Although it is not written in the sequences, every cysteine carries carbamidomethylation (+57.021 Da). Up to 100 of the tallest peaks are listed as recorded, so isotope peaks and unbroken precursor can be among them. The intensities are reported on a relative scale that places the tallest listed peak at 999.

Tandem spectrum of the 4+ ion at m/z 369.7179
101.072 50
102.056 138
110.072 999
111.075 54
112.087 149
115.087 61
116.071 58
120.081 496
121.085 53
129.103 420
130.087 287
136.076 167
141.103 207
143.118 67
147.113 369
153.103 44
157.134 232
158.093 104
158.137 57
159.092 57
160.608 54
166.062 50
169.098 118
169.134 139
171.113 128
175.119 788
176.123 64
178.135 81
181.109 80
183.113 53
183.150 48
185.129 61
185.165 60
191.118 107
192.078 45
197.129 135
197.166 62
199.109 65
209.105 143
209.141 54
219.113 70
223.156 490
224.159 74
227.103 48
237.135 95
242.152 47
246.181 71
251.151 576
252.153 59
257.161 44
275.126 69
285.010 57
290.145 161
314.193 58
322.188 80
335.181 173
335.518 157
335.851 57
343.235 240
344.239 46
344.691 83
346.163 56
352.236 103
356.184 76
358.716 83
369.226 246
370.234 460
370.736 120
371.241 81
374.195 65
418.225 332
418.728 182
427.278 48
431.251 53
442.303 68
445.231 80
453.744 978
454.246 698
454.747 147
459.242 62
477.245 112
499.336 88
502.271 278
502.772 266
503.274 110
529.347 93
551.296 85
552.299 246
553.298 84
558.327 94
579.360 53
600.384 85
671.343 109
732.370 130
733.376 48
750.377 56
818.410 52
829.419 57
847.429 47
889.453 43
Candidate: HIPEVLAHHVPVK, probability 99%
Formula: C69H110N20O16
Monoisotopic mass: 1474.8409 Da
Mass error: +1.1 ppm
Share of listed intensity explained: 29%
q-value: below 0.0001
Protein's organism: Neurospora crassa
Order not fixed by the main ion series: H1-I2, P3-E4, V5-A7
Ion assignments: E immonium 102.056 | H immonium 110.072 | H immonium isotope 111.075 | y1-H2O 129.103 | y1-NH3 130.087 | y1 147.113 | a2 223.156 | a2 isotope 224.159 | y2 246.181 | b2 251.151 | b2 isotope 252.153 | LAH internal 322.188 | y3 343.235 | y3 isotope 344.239 | AHH internal 346.163 | y6++ 358.716 | HHV internal 374.195 | y4 442.303 | AHHV internal 445.231 | b4 477.245 | y5 579.360

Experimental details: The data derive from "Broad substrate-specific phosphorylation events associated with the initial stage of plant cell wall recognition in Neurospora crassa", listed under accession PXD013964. Taxon: Neurospora crassa. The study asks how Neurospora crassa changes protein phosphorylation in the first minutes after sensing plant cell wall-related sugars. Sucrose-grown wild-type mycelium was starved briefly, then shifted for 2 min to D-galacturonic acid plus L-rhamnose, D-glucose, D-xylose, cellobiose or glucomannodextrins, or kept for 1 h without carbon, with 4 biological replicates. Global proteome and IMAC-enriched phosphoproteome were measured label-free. Experimental condition: strain: FGSC 2489; genotype: wild type; medium: Vogel's salts, pre-grown on 2% sucrose; treatment: D-xylose; dose: 2 mM; time: 2 minute. The digest was prepared with trypsin. What were the spectra measured on? Q Exactive.